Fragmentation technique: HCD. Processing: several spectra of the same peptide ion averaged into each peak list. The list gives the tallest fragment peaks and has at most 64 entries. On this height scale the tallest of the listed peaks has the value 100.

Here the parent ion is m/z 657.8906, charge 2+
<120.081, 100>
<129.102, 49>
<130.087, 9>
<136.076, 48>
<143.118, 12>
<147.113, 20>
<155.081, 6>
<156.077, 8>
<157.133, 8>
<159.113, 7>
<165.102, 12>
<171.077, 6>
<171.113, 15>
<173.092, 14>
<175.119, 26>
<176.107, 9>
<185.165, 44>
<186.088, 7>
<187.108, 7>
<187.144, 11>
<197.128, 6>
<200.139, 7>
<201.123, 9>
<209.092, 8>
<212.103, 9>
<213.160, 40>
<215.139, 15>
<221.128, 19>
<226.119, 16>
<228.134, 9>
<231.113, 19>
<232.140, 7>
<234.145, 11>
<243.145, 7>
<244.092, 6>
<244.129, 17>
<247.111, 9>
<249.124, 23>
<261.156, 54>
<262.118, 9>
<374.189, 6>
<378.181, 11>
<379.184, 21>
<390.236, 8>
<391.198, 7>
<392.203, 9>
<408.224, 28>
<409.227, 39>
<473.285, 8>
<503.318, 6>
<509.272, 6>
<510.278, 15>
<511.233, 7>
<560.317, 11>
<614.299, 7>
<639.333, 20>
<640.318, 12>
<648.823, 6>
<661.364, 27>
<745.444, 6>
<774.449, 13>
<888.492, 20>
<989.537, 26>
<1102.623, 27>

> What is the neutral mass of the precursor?
Computed: 1313.767 Da. Method: (m/z − 1.00728) × 2.

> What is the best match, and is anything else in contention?
IVLTNLTSQIGR
Posterior probability: 99%

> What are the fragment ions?
175.119 -> y(1); 232.140 -> y(2); 473.285 -> y(4); 560.317 -> y(5); 661.364 -> y(6); 774.449 -> y(7); 888.492 -> y(8); 989.537 -> y(9); 1102.623 -> y(10); 213.160 -> b(2); 185.165 -> a(2)

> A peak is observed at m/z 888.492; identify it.
It is y(8) at m/z 888.492: the last 8 residues (NLTSQIGR), charge 1+.

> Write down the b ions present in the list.
b2.